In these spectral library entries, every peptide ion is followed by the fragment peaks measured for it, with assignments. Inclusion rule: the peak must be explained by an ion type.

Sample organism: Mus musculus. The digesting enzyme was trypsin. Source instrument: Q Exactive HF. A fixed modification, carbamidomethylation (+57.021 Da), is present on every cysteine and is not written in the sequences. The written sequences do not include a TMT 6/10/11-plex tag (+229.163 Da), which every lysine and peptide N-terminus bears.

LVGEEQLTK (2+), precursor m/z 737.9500
1) mass=101.0717;height=32 imm Q
2) mass=102.0556;height=22 imm E
3) mass=187.0716;height=36 int GE
4) mass=230.1707;height=1000 cleaved tag
5) mass=315.2601;height=203 a_1
6) mass=316.1146;height=21 int GEE
7) mass=343.2548;height=374 b_1
8) mass=376.2762;height=228 y_1
9) mass=414.3289;height=33 a_2
10) mass=442.3232;height=119 b_2
11) mass=477.3256;height=145 y_2
12) mass=499.3456;height=56 b_3
13) mass=590.4116;height=68 y_3
14) mass=600.3939;height=57 a_4
15) mass=628.3885;height=97 b_4
16) mass=701.4394;height=25 y_4-17
17) mass=718.4682;height=56 y_4
18) mass=729.4373;height=43 prec-17^2
19) mass=757.4305;height=104 b_5
20) mass=829.4997;height=11 y_5-18
21) mass=847.5119;height=41 y_5
22) mass=857.4947;height=33 a_6
23) mass=885.4899;height=141 b_6
24) mass=970.5796;height=20 a_7
25) mass=998.5762;height=70 b_7
26) mass=1033.5748;height=115 y_7
27) mass=1099.6205;height=21 b_8
28) mass=1132.6453;height=80 y_8
How sure: secure, 99%

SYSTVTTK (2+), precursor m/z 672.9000
1) mass=136.0759;height=36 imm Y
2) mass=230.1706;height=1000 cleaved tag
3) mass=289.2077;height=85 a_1
4) mass=317.2026;height=198 b_1
5) mass=376.2763;height=239 y_1
6) mass=452.2717;height=84 a_2
7) mass=462.2557;height=29 b_2-18
8) mass=477.3244;height=133 y_2
9) mass=480.2664;height=80 b_2
10) mass=539.3049;height=49 a_3
11) mass=567.2990;height=124 b_3
12) mass=578.3723;height=201 y_3
13) mass=640.3510;height=68 a_4
14) mass=650.3356;height=84 b_4-18
15) mass=663.8885;height=26 prec-18^2
16) mass=668.3467;height=211 b_4
17) mass=677.4413;height=68 y_4
18) mass=739.4225;height=66 a_5
19) mass=749.4019;height=45 b_5-18
20) mass=767.4158;height=135 b_5
21) mass=778.4931;height=55 y_5
22) mass=850.4505;height=37 b_6-18
23) mass=865.5217;height=73 y_6
24) mass=868.4636;height=78 b_6
25) mass=969.5126;height=23 b_7
26) mass=1028.5785;height=44 y_7
How sure: probable, 90%

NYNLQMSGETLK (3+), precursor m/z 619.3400
1) mass=101.0716;height=119 imm Q
2) mass=102.0556;height=164 imm E
3) mass=104.0536;height=122 imm M
4) mass=136.0758;height=71 imm Y
5) mass=145.0609;height=55 int SG
6) mass=187.0717;height=99 int GE
7) mass=230.1706;height=766 cleaved tag
8) mass=242.1503;height=43 int LQ
9) mass=344.2137;height=252 b_1
10) mass=376.2763;height=823 y_1
11) mass=479.2827;height=119 a_2
12) mass=489.3606;height=345 y_2
13) mass=507.2777;height=391 b_2
14) mass=553.2933;height=117 y_8-17^2
15) mass=590.4085;height=229 y_3
16) mass=593.3262;height=144 a_3
17) mass=621.3207;height=1000 b_3
18) mass=706.4113;height=161 a_4
19) mass=734.4058;height=347 b_4
20) mass=776.4737;height=130 y_5
21) mass=834.4694;height=78 a_5
22) mass=862.4622;height=370 b_5
23) mass=994.5401;height=52 y_7
How sure: secure, 99%